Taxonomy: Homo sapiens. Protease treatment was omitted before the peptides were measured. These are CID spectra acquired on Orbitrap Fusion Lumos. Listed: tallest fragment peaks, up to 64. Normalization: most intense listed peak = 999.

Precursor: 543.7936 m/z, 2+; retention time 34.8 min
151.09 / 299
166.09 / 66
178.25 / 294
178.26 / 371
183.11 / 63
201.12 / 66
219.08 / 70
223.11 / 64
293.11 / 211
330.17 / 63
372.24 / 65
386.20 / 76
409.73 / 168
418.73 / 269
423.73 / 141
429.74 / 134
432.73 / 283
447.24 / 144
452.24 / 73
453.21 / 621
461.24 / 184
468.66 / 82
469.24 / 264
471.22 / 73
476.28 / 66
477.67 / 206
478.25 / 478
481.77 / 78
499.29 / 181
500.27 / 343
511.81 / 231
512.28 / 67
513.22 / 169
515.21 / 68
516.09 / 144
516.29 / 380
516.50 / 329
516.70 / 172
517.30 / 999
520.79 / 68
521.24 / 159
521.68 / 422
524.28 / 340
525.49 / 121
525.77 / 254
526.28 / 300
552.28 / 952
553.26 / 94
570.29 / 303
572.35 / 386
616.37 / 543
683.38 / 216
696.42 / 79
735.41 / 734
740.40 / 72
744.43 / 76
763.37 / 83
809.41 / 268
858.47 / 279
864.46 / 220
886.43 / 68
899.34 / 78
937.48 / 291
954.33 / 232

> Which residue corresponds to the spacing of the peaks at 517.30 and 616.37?
The step is 99.07; valine (V) has residue mass 99.07 and matches it.

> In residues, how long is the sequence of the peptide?
Peptide length = 9 residues.

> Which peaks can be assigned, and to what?
a2 = 201.12, internal-KEQ = 386.20, y7++ = 429.74, b4-H2O = 453.21, b8-H2O++ = 469.24, b4 = 471.22, b8++ = 478.25, y4-H2O = 499.29, y4-NH3 = 500.27, y4 = 517.30, b5-H2O = 552.28, b5-NH3 = 553.26, b5 = 570.29, y5 = 616.37, y6 = 744.43, b7-H2O = 809.41, y7 = 858.47, b8-H2O = 937.48

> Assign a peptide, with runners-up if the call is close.
EVNQVKEQL [confident, 99%]

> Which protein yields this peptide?
Unconventional myosin-Ib (MYO1B, O43795), residues 134 to 142.

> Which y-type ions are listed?
y4, y5, y6 and y7.